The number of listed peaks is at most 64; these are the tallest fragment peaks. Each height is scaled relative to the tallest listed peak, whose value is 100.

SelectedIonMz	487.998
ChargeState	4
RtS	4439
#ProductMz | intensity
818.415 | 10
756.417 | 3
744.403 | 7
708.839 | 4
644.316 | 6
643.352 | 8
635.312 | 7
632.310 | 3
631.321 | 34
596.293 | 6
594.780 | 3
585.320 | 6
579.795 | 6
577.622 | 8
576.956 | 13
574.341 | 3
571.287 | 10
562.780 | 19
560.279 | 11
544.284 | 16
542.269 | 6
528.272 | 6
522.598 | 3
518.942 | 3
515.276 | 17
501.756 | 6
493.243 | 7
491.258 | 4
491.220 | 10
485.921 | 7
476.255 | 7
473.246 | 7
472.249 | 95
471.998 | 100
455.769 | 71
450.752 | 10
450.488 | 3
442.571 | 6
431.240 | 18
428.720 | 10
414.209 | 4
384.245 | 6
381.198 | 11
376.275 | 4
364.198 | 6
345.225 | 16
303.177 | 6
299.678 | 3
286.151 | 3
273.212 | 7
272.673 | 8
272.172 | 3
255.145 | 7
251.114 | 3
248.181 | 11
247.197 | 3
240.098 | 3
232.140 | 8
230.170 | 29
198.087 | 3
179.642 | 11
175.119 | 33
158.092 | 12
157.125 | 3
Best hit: (tmt)-RM(ox)EEEERLAEQQR
ID confidence: almost certain
Molecular formula: C75[13C]4H134N25[15N]O29S
Matched intensity: 54%
Cleavages seen: 11 of 12
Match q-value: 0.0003
Protein match: Plectin (PLEC, Q15149)
Taxon: Homo sapiens
Measured neutral mass: 1947.963 Da
Fragment assignments:
158.092	y1-NH3
175.119	y1
230.170	cleaved tag
286.151	y2-NH3
303.177	y2
414.209	y3-NH3
431.240	y3
450.752	y7^2
471.998	precursor-CH4SO^4
472.249	precursor-CH4SO^4+i
515.276	y8^2
542.269	y4-H2O
560.279	y4
571.287	y9-NH3^2
579.795	y9^2
594.780	b7-NH3^2
631.321	y5
635.312	y10-H2O^2
644.316	y10^2
708.839	y11^2
744.403	y6

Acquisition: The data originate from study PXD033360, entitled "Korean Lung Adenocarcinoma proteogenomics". The specimen is from Homo sapiens. Digestion was done with trypsin. Peptides were fragmented with HCD and the spectra were recorded on Q Exactive.